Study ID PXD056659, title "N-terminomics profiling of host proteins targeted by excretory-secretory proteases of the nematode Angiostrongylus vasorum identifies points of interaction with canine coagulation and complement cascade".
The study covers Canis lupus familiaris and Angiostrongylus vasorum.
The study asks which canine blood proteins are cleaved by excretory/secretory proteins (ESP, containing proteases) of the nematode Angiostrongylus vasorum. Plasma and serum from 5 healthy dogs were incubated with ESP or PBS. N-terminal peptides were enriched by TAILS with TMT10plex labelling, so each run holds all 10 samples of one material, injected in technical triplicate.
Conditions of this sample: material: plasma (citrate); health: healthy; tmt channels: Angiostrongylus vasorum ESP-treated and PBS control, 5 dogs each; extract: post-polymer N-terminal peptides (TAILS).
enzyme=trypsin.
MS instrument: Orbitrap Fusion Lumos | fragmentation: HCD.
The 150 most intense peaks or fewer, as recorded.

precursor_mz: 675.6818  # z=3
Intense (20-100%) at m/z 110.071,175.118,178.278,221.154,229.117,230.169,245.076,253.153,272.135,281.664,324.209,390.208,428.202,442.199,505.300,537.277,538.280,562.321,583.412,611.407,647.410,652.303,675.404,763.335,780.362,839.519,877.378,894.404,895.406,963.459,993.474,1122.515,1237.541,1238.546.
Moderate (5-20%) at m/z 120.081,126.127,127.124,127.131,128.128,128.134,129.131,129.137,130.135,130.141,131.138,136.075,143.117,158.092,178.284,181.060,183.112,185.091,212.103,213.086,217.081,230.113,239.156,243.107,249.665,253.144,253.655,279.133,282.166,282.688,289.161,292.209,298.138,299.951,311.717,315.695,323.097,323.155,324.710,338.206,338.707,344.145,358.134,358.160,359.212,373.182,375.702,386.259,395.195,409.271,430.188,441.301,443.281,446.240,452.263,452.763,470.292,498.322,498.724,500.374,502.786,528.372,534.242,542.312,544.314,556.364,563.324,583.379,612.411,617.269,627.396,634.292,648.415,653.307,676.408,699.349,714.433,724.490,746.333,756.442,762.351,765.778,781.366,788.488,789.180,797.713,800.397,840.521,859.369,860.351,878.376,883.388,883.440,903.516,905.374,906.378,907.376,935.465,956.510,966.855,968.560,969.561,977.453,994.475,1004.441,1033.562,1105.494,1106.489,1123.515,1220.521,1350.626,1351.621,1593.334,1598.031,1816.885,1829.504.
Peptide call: M(+15.99)K(+229.16)GLIDEVNQDFTNR
Confidence: 0.99
PTMs: oxidation on M1 and a TMT 6/10/11-plex tag on K2
Chemical formula: C83[13C]4H142N23[15N]O29S
Precursor error: +1.8 ppm
Neutral mass: 2024.024 Da
Residues whose order the peaks leave open: M1-K2
What each peak is: 120.081 is imm(F); 126.127 is reporter; 127.124 is reporter; 127.131 is reporter; 128.128 is reporter; 128.134 is reporter; 129.131 is reporter; 129.137 is reporter; 130.135 is reporter; 130.141 is reporter; 131.138 is reporter; 158.092 is y1-17; 175.118 is y1; 217.081 is int DE-28; 229.117 is int ID; 230.169 is cleaved tag; 243.107 is int NQ; 245.076 is int DE; 253.153 is b2^2; 253.655 is b2^2 iso1; 272.135 is y2-17; 281.664 is b3^2; 282.166 is b3^2 iso1; 289.161 is y2; 338.206 is b4^2; 344.145 is int DEV; 358.134 is int NQD; 358.160 is int IDE; 373.182 is y3-17; 390.208 is y3; 441.301 is b2-64; 452.263 is b6^2; 452.763 is b6^2 iso1; 498.322 is b3-64; 505.300 is b2; 528.372 is int K(+229.16)GL; 537.277 is y4; 538.280 is y4 iso1; 544.314 is b3-18; 562.321 is b3; 563.324 is b3 iso1; 611.407 is b4-64; 612.411 is b4-64 iso1; 634.292 is y5-18; 652.303 is y5; 653.307 is y5 iso1; 724.490 is b5-64; 762.351 is y6-18; 763.335 is y6-17; 780.362 is y6; 781.366 is y6 iso1; 788.488 is b5; 839.519 is b6-64; 840.521 is b6-64 iso1; 877.378 is y7-17; 878.376 is y7-17 iso1; 894.404 is y7; 895.406 is y7 iso1; 903.516 is b6; 968.560 is b7-64; 969.561 is b7-64 iso1; 993.474 is y8; 994.475 is y8 iso1; 1105.494 is y9-17; 1106.489 is y9-17 iso1; 1122.515 is y9; 1123.515 is y9 iso1; 1220.521 is y10-17; 1237.541 is y10; 1238.546 is y10 iso1; 1350.626 is y11; 1351.621 is y11 iso1